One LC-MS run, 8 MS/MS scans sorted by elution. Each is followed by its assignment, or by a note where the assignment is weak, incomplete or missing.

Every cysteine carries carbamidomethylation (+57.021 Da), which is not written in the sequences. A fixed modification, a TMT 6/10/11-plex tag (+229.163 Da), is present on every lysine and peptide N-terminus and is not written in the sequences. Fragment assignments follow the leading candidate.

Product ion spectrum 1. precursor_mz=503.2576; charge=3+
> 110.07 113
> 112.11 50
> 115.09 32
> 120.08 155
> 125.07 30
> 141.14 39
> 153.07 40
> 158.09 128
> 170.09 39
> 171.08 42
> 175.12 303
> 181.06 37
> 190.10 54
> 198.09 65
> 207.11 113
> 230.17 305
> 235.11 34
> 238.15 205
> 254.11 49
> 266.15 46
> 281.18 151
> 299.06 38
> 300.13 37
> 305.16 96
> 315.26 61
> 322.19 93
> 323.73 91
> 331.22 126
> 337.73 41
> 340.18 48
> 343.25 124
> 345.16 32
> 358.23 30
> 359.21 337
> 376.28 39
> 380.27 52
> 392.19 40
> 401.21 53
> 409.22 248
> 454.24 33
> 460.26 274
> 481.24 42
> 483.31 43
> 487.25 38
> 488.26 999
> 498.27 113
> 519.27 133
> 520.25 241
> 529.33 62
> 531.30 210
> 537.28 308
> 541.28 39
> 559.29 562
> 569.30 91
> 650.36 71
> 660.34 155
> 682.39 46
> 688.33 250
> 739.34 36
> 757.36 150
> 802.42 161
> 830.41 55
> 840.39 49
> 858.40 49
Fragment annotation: none
Putative peptide: unassigned

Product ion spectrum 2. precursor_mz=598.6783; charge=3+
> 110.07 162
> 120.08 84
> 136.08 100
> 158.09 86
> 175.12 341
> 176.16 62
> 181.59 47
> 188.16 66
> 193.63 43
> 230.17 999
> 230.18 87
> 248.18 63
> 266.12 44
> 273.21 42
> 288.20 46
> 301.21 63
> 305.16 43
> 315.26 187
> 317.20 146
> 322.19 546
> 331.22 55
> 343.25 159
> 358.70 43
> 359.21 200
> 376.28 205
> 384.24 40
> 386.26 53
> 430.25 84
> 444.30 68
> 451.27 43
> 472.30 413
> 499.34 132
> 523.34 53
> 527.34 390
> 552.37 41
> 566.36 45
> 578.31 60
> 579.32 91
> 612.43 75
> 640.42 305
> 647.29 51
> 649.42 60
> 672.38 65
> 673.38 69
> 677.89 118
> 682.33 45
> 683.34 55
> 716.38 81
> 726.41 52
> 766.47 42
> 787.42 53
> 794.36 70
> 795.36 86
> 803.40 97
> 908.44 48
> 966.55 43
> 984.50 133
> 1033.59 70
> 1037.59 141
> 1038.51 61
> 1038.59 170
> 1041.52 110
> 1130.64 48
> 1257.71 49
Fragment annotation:
y1 +R: 175.12
y3 +IY: 451.27
y4 +Q: 579.32
y5 +H: 716.38
y5^2: 358.70
y6 +A: 787.42
y8 +S(-18.01)Q: 984.50
y9 +G: 1041.52
b1 +S: 317.20
b3 +PI: 527.34
b4 +L: 640.42
y1-17: 158.09
a2: 386.26
a3: 499.34
a4: 612.43
immonium H: 110.07
immonium Y: 136.08
cleaved tag: 230.17
Putative peptide: SPILLGS(-18.01)QAHQIYR, fairly high

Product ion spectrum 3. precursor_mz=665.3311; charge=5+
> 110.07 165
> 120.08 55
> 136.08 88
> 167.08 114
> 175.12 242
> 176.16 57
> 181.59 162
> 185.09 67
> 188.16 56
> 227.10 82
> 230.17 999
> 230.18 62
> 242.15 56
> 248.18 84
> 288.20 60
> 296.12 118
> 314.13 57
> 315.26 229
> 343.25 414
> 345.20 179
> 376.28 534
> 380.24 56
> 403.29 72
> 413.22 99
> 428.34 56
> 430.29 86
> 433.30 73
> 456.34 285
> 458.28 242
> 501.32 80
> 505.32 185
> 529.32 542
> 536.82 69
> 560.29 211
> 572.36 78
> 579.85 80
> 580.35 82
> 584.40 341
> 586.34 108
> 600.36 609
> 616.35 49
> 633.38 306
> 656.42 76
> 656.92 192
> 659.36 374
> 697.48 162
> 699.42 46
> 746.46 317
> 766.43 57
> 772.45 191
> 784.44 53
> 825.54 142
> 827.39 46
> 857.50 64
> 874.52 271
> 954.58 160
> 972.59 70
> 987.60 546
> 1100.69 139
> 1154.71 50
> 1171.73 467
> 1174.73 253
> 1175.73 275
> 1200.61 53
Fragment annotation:
y1 +R: 175.12
y3 +TH: 413.22
y4 +F: 560.29
y5 +V: 659.36
y6 +I: 772.45
y10: 1200.61
b1 +D: 345.20
b2 +L: 458.28
b3 +A: 529.32
b4 +A: 600.36
b6 +PS: 784.44
b6-18: 766.43
a2: 430.29
a3: 501.32
a4: 572.36
int. PSE-18: 296.12
int. PSE: 314.13
immonium H: 110.07
immonium F: 120.08
cleaved tag: 230.17
Putative peptide: DLAAPSEPSESVQEHTVDGENQIVFTHR selected as M+1, fairly high

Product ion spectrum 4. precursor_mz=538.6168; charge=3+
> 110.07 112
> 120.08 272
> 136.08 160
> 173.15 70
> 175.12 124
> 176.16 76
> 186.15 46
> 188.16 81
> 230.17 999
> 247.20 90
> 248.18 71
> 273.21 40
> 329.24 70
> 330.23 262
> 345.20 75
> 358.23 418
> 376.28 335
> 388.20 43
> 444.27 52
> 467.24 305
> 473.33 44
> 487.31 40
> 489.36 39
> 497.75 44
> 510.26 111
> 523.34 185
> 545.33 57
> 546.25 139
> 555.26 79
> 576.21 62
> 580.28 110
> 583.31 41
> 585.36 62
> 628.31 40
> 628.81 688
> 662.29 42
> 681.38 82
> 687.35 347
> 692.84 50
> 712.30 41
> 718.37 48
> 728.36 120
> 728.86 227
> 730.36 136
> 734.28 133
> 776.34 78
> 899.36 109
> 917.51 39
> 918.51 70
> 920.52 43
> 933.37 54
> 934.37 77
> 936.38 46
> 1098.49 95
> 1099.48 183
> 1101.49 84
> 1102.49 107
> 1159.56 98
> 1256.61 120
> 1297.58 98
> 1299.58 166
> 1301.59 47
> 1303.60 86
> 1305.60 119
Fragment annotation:
y1 +K: 376.28
y2 +F: 523.34
y5^2 +LCD(+21.98): 467.24
y7 +PE: 1159.56
y7^2: 580.28
y8 +P: 1256.61
y8^2: 628.81
b1 +Q: 358.23
b4 +PPE: 681.38
a1: 330.23
int. PPELCD(+21.98): 734.28
immonium F: 120.08
cleaved tag: 230.17
Putative peptide: QPPELCDFK plus a sodium ion in place of a proton (+21.982 Da), site not determined, fairly high

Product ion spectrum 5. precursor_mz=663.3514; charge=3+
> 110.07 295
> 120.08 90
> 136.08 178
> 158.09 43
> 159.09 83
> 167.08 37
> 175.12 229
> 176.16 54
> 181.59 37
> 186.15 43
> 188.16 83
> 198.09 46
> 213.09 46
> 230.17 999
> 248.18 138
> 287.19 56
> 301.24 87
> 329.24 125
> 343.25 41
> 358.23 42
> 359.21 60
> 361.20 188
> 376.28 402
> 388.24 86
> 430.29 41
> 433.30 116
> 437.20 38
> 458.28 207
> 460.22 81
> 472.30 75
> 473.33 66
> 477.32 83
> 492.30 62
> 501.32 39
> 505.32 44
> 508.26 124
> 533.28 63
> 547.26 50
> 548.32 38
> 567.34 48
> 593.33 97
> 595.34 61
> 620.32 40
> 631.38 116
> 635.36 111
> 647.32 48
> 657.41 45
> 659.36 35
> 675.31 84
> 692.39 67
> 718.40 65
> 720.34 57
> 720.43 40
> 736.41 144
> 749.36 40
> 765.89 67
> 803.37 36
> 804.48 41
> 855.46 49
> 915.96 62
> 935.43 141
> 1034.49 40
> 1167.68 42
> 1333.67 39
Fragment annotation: none
Putative peptide: no confident match

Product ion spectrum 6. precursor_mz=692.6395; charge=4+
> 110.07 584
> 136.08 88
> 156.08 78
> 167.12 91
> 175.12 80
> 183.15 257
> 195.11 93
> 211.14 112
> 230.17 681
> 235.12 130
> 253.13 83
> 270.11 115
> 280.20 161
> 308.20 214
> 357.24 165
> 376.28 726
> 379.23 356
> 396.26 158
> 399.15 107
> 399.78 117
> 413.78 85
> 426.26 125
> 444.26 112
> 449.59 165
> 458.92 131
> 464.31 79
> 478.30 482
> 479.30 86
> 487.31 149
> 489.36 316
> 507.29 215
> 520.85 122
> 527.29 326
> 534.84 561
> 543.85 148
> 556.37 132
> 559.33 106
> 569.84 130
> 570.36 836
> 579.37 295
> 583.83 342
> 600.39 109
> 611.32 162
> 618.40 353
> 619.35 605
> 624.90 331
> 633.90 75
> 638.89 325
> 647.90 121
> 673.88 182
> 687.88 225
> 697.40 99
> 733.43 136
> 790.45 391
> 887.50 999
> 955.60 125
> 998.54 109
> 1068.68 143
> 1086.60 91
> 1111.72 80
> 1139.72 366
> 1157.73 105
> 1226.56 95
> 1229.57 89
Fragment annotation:
y1 +K: 376.28
y2 +L: 489.36
y3 +E: 618.40
y4 +D: 733.43
y5 +G: 790.45
y6 +P: 887.50
y6^2: 444.26
y8 +AQ: 1086.60
y11^2 +PPI: 697.40
b5^2: 527.29
b6^2 +L: 583.83
b7^2 +A: 619.35
b8^2 +H: 687.88
b8^3: 458.92
y3-18: 600.39
y7-17: 998.54
b3-98^2: 357.24
b4-98^2: 413.78
b5-98: 955.60
b5-98^2: 478.30
b6-98: 1068.68
b6-98^2: 534.84
b7-98: 1139.72
b7-98^2: 570.36
b8-98^2: 638.89
int. PP-28: 167.12
int. PI-28: 183.15
int. PP: 195.11
int. PI: 211.14
int. HP: 235.12
int. PGD: 270.11
int. PPI: 308.20
int. PPIA: 379.23
int. PGDE: 399.15
int. PPIAQ: 507.29
immonium H: 110.07
cleaved tag: 230.17
Putative peptide: KGS(+79.97)LELAHPPIAQPGDELK, high

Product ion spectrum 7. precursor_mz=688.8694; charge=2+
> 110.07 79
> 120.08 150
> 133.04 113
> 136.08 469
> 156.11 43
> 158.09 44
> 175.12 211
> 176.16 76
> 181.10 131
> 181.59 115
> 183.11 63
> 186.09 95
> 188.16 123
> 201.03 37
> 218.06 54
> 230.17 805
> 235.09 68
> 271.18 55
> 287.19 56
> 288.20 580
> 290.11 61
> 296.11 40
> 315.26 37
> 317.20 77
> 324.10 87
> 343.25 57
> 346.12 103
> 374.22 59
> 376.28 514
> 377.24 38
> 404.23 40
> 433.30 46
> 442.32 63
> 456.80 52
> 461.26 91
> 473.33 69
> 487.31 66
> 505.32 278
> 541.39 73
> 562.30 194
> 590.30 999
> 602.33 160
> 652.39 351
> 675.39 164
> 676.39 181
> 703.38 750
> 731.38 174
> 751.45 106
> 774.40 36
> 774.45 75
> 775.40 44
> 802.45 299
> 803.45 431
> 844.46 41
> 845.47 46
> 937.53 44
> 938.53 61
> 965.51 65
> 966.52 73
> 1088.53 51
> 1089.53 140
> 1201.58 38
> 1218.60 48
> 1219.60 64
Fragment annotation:
y1 +R: 175.12
y2 +L: 288.20
y6: 774.40
y9 +SLD: 1089.53
b1 +G: 287.19
b2 +S: 374.22
b3 +L: 487.31
b4 +D: 602.33
b5 +E: 731.38
b6 +L: 844.46
b8 +ED: 1088.53
y1-17: 158.09
y2-17: 271.18
a5: 703.38
cleaved tag: 230.17
y6 13C: 775.40
b6 13C: 845.47
Putative peptide: GSLDELEDLR selected as M+1, high

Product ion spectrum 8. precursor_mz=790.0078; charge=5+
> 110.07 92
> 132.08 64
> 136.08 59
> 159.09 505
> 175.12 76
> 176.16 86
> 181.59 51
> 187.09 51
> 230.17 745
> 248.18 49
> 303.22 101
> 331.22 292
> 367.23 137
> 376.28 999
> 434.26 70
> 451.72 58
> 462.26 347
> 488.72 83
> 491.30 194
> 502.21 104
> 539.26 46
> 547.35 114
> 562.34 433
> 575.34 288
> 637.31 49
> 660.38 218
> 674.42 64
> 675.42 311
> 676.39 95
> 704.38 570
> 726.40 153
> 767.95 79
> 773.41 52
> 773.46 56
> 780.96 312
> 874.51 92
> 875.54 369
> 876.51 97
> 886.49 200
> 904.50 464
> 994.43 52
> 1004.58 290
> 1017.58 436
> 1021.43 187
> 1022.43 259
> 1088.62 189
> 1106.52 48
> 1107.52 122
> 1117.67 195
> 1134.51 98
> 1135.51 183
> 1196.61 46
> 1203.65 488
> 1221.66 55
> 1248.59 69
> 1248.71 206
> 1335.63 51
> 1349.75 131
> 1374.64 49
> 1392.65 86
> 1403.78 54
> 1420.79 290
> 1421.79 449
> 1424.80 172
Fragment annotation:
y1 +R: 175.12
y6: 674.42
y10: 1196.61
b1 +T: 331.22
b4 +TID: 660.38
b5 +L: 773.46
b6 +T: 874.51
a1: 303.22
immonium H: 110.07
immonium Y: 136.08
cleaved tag: 230.17
Putative peptide: TTIDLTHEENQYSIGNLKPDTEYEVSLISR, carrying a sodium ion in place of a proton (+21.982 Da) at an undetermined site, low

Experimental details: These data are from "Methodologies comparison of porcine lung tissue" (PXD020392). The analysed material came from Sus scrofa domesticus. Digest: trypsin. MS2 spectra: HCD, acquired on Orbitrap Fusion Lumos.